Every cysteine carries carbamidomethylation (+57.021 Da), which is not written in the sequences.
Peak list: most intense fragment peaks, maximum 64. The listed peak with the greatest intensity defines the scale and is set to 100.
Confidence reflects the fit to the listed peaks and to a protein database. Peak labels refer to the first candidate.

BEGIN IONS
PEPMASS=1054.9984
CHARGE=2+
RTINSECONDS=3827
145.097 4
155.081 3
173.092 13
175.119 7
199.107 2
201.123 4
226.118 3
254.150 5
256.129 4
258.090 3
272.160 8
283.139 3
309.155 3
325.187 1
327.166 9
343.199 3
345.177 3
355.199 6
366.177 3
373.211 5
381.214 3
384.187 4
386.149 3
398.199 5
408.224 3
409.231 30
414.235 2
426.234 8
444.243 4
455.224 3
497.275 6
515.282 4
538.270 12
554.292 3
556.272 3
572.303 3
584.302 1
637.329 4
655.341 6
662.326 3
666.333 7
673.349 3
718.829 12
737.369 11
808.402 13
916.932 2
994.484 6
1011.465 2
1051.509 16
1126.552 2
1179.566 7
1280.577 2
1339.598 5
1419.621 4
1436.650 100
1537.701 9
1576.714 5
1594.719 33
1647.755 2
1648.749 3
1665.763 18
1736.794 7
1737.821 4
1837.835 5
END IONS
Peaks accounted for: 175.119 y1, 409.231 y3, 538.270 y4, 666.333 y5, 737.369 y6, 808.402 y7, 994.484 y8, 1051.509 y9, 1179.566 y10, 1339.598 y11, 1436.650 y12, 718.829 y12²⁺, 1537.701 y13, 1594.719 y14, 1665.763 y15, 1736.794 y16, 1837.835 y17, 173.092 b2, 272.160 b3, 373.211 b4, 444.243 b5, 515.282 b6, 572.303 b7, 673.349 b8, 1419.621 y12-NH3, 1576.714 y14-H2O, 1647.755 y15-H2O, 155.081 b2-H2O, 254.150 b3-H2O, 355.199 b4-H2O, 426.234 b5-H2O, 497.275 b6-H2O, 554.292 b7-H2O, 655.341 b8-H2O, 145.097 a2, 199.107 TP internal, 201.123 VT internal, 256.129 GTP internal, 258.090 PC internal, 327.166 AGTP internal, 343.199 AVTA internal, 386.149 PCQ internal
Top hit: TAVTAAGTPCQGWAAQEPHR
Confidence: confident, 99%
Chemical formula: C89H137N29O29S | Theoretical neutral mass: 2107.9858 Da | Explained intensity: 87% | Bond coverage: 17 of 19 | Source protein: Plasminogen (Plg, P20918) | Protein positions: 493-512 | Taxon: Mus musculus | Neutral mass: 2107.982 Da | Residues whose order the peaks leave open: T1-A2, P18-H19

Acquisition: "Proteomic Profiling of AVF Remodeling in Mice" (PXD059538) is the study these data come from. In terms of species, the sample is from Mus musculus. The sample: material: inferior vena cava tissue; time: postoperative day 7. Cleavage enzyme: trypsin. Instrument: Q Exactive HF.